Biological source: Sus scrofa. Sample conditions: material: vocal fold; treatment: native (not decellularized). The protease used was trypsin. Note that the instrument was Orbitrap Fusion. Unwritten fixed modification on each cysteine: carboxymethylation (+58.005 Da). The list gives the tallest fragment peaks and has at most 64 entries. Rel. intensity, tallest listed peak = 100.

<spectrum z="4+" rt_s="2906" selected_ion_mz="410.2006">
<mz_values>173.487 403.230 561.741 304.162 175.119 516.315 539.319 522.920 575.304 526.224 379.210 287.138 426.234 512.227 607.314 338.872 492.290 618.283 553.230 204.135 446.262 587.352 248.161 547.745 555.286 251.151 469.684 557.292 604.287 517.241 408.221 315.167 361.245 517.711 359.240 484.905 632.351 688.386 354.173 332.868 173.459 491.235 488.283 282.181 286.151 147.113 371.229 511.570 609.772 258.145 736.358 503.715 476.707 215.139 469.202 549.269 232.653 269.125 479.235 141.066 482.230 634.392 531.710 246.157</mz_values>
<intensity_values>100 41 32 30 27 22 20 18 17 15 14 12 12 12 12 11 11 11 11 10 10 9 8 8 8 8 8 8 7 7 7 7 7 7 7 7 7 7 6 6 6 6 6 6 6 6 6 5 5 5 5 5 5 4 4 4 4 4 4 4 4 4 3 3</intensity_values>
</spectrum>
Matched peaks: 403.230 is y3; 561.741 is b10++; 304.162 is y2; 175.119 is y1; 516.315 is y4; 522.920 is y13+++; 526.224 is b9++; 287.138 is y2-NH3; 618.283 is b11++; 553.230 is b10-NH3++; 587.352 is y5; 555.286 is y9++; 469.684 is b8++; 408.221 is y10+++; 517.711 is b9-NH3++; 484.905 is y12+++; 491.235 is y8++; 286.151 is y2-H2O; 609.772 is b11-NH3++; 482.230 is y8-H2O++
Suggested sequence: ANDDLKENIAIVER and a calcium ion in place of two protons (+37.947 Da), position not fixed by the fragments
ID confidence: 90%
Alternatives: none in contention